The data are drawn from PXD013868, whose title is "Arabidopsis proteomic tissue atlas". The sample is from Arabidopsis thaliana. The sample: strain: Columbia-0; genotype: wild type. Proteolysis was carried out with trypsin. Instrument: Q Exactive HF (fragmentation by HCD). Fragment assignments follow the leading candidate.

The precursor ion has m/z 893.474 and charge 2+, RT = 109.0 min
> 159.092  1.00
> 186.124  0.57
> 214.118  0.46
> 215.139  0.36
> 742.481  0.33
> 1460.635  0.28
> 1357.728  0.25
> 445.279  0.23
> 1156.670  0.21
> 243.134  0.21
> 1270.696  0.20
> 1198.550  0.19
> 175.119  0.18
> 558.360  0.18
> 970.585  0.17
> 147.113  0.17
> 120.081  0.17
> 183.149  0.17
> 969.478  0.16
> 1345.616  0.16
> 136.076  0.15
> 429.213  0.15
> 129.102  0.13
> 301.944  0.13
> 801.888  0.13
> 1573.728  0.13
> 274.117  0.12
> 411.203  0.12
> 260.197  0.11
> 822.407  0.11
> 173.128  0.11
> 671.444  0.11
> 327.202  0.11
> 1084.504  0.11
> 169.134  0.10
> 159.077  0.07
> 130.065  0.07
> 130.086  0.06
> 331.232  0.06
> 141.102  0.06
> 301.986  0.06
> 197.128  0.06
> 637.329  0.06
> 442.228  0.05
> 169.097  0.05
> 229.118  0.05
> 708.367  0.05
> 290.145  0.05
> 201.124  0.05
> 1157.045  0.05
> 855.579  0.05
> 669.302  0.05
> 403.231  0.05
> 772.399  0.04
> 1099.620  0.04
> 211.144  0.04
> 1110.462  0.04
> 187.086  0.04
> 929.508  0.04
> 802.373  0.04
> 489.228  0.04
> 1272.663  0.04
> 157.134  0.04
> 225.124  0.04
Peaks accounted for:
m/z 129.102: y1-H2O
m/z 130.086: y1-NH3
m/z 147.113: y1
m/z 159.092: imm(W)
m/z 201.124: DI-CO internal
m/z 215.139: a2
m/z 225.124: b2-H2O
m/z 229.118: DI internal
m/z 243.134: b2
m/z 260.197: y2
m/z 274.117: WS internal
m/z 331.232: y3
m/z 411.203: b3-H2O
m/z 429.213: b3
m/z 445.279: y4
m/z 558.360: y5
m/z 669.302: b6-H2O
m/z 671.444: y6
m/z 742.481: y7
m/z 772.399: y14^2+
m/z 970.585: y9
m/z 1099.620: y10
m/z 1156.670: y11
m/z 1270.696: y12
m/z 1357.728: y13
Sequences that fit:
  EIWSNGEDIALLNALK: very high, 99%
Intensity explained: 50% | Cleavages seen: 13 of 15 | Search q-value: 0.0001 | Precursor neutral mass: 1784.933 Da | Order not shown by the fragments: E1-I2, D8-I9
Looks chimeric with: NVLDFNDFNASFLDR, 2+, precursor 893.92. Ions: y1 175.119, b2 214.118, y2 290.145, b3 327.202, y3 403.231, b4 442.228, y5 637.329, y6 708.367, y7 822.407, y8 969.478, y9 1084.504, y10 1198.550, y11 1345.616, y12 1460.635, y13 1573.728